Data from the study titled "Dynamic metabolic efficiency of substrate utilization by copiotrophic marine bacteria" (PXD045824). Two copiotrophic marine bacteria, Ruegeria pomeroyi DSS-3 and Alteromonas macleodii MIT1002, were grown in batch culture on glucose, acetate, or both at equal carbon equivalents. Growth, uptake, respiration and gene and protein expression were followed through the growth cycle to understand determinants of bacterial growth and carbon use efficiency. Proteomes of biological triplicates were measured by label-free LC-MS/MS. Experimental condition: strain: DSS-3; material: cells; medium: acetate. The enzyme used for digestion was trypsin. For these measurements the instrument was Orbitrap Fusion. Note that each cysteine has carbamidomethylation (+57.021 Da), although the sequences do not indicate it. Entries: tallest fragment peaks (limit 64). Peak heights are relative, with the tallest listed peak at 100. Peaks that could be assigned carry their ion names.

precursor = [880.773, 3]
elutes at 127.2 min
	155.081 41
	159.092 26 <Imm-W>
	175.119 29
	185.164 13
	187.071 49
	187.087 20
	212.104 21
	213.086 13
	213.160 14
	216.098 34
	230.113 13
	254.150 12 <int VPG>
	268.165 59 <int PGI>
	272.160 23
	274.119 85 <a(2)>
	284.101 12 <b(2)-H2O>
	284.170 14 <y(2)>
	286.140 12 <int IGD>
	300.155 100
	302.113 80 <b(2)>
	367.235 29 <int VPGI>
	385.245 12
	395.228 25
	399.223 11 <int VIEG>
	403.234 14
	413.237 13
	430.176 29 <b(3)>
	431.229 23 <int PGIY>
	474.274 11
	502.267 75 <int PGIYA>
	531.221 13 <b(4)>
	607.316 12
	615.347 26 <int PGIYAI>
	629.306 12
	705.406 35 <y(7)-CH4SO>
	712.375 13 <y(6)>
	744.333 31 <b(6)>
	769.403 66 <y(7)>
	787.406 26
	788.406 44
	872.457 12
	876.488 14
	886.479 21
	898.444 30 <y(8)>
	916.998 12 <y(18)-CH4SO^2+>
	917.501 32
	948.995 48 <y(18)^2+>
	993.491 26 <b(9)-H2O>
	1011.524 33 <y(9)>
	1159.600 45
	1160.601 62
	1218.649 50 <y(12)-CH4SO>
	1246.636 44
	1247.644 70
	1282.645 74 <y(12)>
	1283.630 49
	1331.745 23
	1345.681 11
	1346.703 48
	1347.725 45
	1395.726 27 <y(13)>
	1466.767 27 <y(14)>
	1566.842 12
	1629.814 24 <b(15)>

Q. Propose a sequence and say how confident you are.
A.
1. DWQTNVPGIYAIGDVIEGPM[+15.9949]LAHK: 0.99
Likely co-fragmented peptide: EGLIVSPADGIVSMIEK (2+), giving 187.071: b(2), 300.155: b(3), 413.237: b(4), 607.316: y(5), 876.488: y(8), 1159.600: y(11), 1246.636: y(12)